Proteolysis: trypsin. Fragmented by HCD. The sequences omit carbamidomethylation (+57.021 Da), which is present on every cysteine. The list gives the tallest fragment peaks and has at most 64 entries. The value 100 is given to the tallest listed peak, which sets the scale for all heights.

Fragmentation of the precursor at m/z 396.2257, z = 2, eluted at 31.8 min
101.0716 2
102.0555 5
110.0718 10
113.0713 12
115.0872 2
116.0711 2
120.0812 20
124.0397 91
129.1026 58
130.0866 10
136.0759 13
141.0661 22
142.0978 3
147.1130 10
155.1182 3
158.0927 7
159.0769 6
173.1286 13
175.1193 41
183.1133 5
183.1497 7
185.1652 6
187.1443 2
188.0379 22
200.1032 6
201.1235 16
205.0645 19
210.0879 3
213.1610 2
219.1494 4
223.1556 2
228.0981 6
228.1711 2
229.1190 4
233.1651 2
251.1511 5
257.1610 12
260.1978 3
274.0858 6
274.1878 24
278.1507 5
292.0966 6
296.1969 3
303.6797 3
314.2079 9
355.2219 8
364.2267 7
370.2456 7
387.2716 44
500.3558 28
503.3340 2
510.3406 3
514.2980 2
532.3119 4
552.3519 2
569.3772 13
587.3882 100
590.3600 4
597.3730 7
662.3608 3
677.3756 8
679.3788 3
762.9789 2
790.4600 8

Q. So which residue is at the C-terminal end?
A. R (arginine).

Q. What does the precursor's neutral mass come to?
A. First m/z − 1.00728, then × 2: 790.437 Da.

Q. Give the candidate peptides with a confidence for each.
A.
- GM[Oxidation]SLLVR - secure

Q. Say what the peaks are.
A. 175.12 is y(1) +R; 274.19 is y(2) +V; 387.27 is y(3) +L; 500.36 is y(4) +L; 587.39 is y(5) +S; 205.06 is b(2) +GM[Oxidation]; 292.10 is b(3) +S; 158.09 is y(1)-NH3; 257.16 is y(2)-NH3; 370.25 is y(3)-NH3; 569.38 is y(5)-H2O; 141.07 is b(2)-CH4SO; 228.10 is b(3)-CH4SO; 274.09 is b(3)-H2O; 364.23 is prec-CH4SO++; 296.20 is SLL-H2O internal; 314.21 is SLL internal